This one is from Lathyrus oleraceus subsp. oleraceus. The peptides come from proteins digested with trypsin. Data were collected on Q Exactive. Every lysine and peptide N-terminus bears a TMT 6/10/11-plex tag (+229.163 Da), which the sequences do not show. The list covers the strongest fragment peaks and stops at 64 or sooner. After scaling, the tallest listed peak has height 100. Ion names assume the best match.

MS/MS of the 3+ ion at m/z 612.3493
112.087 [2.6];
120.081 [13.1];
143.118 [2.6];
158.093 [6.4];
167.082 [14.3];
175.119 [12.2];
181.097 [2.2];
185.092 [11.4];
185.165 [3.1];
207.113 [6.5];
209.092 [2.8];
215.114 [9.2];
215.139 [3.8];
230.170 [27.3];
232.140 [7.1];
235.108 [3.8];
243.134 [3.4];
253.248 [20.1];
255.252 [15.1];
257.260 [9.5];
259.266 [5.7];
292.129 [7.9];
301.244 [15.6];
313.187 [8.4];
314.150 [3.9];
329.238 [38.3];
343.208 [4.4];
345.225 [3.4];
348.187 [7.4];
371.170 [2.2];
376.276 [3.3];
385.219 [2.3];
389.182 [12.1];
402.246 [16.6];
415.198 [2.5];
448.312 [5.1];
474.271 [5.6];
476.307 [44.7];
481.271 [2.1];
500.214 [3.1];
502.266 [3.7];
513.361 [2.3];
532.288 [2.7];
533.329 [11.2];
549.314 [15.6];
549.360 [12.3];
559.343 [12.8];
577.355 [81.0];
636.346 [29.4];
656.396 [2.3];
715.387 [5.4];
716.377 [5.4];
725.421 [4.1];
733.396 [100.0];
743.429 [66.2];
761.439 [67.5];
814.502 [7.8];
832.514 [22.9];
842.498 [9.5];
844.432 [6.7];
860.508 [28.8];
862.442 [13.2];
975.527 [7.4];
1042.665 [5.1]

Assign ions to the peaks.
112.09: immonium R-NH3 | 120.08: immonium F | 158.09: y1-NH3 | 167.08: int PS-H2O | 175.12: y1 | 185.09: int PS | 207.11: int SF-CO | 215.11: y2-NH3 | 215.14: int IE-CO | 230.17: whole tag | 232.14: y2 | 235.11: int SF | 243.13: int IE | 292.13: int SFG | 301.24: a1 | 329.24: b1 | 345.23: y3 | 385.22: y4-NH3 | 389.18: int PSFG | 402.25: y4 | 448.31: a2 | 476.31: b2 | 502.27: int PSFGI | 532.29: y5-NH3 | 549.31: y5 | 549.36: a3 | 559.34: b3-H2O | 577.36: b3 | 636.35: y6 | 656.40: b4-H2O | 715.39: y7-H2O | 716.38: y7-NH3 | 733.40: y7 | 743.43: b5-H2O | 761.44: b5 | 832.51: a6 | 842.50: b6-H2O | 844.43: y8-H2O | 860.51: b6 | 862.44: y8 | 975.53: y9

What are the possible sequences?
VFTPSVIEPSFGIGR (99%)

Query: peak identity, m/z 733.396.
The peak at m/z 733.396 is assigned to y7, which represents the last 7 residues (PSFGIGR), charge 1+.

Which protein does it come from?
glycine--tRNA ligase (KIW84_036266, A0A9D4Y4F8, Pisum sativum), residues 558 to 572.